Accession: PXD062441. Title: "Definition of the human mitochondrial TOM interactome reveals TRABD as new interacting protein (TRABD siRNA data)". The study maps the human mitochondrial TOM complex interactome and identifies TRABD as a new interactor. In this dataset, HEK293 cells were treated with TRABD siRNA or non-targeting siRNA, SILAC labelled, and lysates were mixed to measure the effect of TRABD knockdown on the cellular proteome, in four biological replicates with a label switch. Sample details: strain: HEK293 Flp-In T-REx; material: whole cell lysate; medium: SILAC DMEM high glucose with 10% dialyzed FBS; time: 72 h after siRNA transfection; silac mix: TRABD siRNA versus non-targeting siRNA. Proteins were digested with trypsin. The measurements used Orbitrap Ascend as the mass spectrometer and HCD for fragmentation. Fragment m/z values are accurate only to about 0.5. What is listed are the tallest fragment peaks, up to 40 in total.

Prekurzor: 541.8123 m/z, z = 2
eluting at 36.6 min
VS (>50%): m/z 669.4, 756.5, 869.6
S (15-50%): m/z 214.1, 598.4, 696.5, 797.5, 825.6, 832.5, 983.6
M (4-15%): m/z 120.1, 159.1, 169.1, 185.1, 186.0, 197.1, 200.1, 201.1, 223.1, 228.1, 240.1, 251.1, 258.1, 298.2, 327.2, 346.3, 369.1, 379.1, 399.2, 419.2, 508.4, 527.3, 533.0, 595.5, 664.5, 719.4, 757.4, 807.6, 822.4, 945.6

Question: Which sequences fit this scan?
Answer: VNLSAAQTLR(+10.01)
Reliability: confident
Next best: none found

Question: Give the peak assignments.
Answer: 756.5 y7, 869.6 y8, 669.4 y6, 214.1 b2, 598.4 y5, 983.6 y9, 185.1 y1, 527.3 y4, 197.1 b2-NH3, 298.2 y2, 399.2 y3, 533.0 parent-H2O^2, 327.2 b3, 757.4 y7 13C

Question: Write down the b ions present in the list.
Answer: b2 and b3.